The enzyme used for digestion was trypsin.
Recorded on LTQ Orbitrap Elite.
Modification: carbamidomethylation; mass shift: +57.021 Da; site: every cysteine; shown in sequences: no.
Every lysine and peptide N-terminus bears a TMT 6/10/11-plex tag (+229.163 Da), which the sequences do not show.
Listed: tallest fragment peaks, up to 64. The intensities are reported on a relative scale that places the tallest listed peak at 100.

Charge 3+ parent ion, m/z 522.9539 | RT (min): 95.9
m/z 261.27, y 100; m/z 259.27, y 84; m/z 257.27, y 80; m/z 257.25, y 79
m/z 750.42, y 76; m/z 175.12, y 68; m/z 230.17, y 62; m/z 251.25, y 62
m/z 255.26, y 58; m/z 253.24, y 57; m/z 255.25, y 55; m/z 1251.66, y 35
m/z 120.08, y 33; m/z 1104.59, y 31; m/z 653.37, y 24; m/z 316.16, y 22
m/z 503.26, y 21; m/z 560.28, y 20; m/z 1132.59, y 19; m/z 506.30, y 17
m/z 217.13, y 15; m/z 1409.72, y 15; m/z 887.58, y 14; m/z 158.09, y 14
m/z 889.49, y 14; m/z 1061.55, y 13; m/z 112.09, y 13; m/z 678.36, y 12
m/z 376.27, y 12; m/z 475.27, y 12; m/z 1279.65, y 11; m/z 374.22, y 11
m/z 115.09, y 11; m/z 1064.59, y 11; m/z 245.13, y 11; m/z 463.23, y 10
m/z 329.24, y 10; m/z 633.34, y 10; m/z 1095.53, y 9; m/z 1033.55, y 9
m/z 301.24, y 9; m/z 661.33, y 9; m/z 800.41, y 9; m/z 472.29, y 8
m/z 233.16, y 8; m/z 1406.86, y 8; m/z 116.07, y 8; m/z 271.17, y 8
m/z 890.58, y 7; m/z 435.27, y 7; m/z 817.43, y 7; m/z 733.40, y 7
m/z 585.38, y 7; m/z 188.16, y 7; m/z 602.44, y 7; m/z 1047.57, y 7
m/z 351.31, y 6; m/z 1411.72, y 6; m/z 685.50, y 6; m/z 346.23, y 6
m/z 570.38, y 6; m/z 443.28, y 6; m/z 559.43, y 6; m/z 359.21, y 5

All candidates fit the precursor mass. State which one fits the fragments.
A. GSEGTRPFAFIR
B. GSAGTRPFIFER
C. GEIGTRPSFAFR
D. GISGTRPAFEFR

(A)
How many b and y ions match? 14 for A, 2 for B, 1 for C and 1 for D.

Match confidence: 0.99
Peaks accounted for:
* 112.09 = R-17 immonium
* 120.08 = F immonium
* 158.09 = y1-17
* 175.12 = y1
* 230.17 = tag ion
* 271.17 = y2-17
* 316.16 = internal PFA
* 346.23 = a2
* 374.22 = b2
* 435.27 = y3
* 463.23 = internal PFAF
* 475.27 = a3
* 503.26 = b3
* 506.30 = y4
* 560.28 = b4
* 633.34 = a5
* 653.37 = y5
* 661.33 = b5
* 733.40 = y6-17
* 750.42 = y6
* 800.41 = b6-17
* 817.43 = b6
* 889.49 = y7-17
* 1033.55 = a8
* 1047.57 = y9-17
* 1061.55 = b8
* 1064.59 = y9
* 1104.59 = a9
* 1132.59 = b9
* 1251.66 = a10
* 1279.65 = b10